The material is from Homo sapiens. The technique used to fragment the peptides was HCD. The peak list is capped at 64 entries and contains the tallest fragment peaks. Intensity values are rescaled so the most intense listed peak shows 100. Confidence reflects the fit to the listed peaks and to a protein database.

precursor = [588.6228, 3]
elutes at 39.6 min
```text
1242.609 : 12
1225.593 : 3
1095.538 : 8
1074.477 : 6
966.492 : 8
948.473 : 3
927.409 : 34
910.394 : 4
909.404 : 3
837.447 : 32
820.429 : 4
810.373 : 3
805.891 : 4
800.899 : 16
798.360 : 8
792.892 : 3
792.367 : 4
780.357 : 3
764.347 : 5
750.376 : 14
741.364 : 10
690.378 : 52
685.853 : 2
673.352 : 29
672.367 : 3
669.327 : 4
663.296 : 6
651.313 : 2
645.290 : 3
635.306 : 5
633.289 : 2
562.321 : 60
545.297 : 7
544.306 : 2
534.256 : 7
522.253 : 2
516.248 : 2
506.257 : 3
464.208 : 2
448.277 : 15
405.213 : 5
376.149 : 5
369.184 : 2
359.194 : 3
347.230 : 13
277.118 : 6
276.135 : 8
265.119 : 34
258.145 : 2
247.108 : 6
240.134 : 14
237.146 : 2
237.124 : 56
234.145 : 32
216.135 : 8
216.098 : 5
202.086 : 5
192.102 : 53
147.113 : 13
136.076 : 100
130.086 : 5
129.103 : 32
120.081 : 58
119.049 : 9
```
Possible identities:
- YTEKFEEFQNTLSK	very high, 99%
Intensity explained: 86%
From protein: Alpha-taxilin (TXLNA, P40222)
Location: 390-403
Species: Homo sapiens
Order not fixed by the main ion series: none
Fragment assignments: Y immonium 136.076, y5 562.321, F immonium 120.081, a2 237.124, y6 690.378, b2 265.119, b7 927.409, y1-18 129.103, y7 837.447, y2 234.145, y6-17 673.352, y13^2 800.899, y4 448.277, int. EK-18 240.134, y12^2 750.376, y3 347.230, y1 147.113, y10 1242.609, y12-18^2 741.364, y8 966.492, y9 1095.538, y2-18 216.135, b6 798.360, int. FQ 276.135, int. EKFE 534.256, y5-17 545.297, b2-18 247.108, b8 1074.477, int. FE 277.118, int. EKF 405.213, y1-17 130.086, int. NT 216.098, b3-18 376.149, b5 669.327, y7-17 820.429, y6-18 672.367, int. TEK 359.194, b7-18 909.404, y8-18 948.473, b6-18 780.357, int. EK 258.145, y5-18 544.306, b5-18 651.313, y11^2 685.853, b4 522.253, b7^2 464.208